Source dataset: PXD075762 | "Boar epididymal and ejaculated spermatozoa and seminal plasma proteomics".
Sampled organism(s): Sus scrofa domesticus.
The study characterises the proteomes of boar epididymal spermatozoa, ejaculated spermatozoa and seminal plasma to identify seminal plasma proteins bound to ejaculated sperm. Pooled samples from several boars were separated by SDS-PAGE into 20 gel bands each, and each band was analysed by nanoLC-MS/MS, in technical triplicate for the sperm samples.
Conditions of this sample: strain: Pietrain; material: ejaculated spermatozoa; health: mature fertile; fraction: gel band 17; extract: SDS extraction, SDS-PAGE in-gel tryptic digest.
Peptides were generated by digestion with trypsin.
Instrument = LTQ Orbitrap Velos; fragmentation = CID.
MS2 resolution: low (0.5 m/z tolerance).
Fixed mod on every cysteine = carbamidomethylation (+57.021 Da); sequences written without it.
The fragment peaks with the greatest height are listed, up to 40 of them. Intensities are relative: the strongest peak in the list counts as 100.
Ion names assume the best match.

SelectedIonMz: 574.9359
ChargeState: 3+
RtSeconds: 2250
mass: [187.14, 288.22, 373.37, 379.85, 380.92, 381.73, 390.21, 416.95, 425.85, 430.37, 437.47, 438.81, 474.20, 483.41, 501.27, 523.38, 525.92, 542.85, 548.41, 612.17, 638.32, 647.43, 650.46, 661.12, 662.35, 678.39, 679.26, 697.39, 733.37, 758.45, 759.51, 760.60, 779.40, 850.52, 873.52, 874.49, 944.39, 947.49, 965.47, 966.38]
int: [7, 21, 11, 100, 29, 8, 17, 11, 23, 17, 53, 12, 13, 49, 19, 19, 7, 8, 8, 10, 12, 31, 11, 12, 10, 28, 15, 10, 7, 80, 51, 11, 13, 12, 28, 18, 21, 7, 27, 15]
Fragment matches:
y6^2	379.85
y6	758.45
y7^2	437.47
y6 13C	759.51
b9^2	483.41
b12^2	647.43
b6	678.39
y7	873.52
b9	965.47
b8^2	425.85
y8	944.39
y4	501.27
y7 13C	874.49
y3	430.37
b7^2	390.21
b9 13C	966.38
b6 13C	679.26
b7	779.40
b8	850.52
b12-H2O^2	638.32
b8-H2O^2	416.95
a6	650.46
b11^2	612.17
b9-H2O	947.49
Plausible peptides:
1. SEHPQVTADPCAPWK [near certain]
Modifications: only the fixed ones | Elemental formula: C75H111N21O24S | Mass error: +1.6 ppm | Bond coverage: 6 of 14 | Precursor neutral mass: 1721.786 Da | Stretches of unproven order: S1-V6, P10-C11, P13-K15